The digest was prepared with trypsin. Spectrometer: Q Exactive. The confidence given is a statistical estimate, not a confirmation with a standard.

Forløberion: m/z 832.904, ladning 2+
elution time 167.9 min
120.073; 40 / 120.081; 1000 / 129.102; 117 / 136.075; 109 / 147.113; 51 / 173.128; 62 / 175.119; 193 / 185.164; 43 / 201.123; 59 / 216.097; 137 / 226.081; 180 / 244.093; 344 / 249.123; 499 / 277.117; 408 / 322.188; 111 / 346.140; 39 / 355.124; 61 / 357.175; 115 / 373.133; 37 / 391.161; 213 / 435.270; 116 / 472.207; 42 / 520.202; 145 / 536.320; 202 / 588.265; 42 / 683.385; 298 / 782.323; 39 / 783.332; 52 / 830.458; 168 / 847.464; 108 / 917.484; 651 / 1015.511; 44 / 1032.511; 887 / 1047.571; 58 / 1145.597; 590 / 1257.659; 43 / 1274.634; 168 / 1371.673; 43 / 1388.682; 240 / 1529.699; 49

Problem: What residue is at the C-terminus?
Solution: The residue is arginine (R).

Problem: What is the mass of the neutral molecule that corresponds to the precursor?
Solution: Neutral mass = 2 × (m/z − 1.00728) = 1663.793 Da.

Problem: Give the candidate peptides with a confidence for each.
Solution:
  FENELDSFFTLFR, probability 0.99

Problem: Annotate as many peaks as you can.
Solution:
mz,ion
120.081,immonium F
175.119,y1
216.097,internal EN-CO
226.081,internal EN-H2O
244.093,internal EN
249.123,a2
277.117,b2
322.188,y2
355.124,internal ENE-H2O
357.175,internal NEL
373.133,internal ENE
391.161,b3
435.270,y3
520.202,b4
536.320,y4
683.385,y5
830.458,y6
917.484,y7
1032.511,y8
1145.597,y9
1274.634,y10
1388.682,y11

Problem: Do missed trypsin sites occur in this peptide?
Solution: No, none.

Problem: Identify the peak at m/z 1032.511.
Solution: At m/z 1032.511: y8, corresponding to the last 8 residues (DSFFTLFR), charge 1+.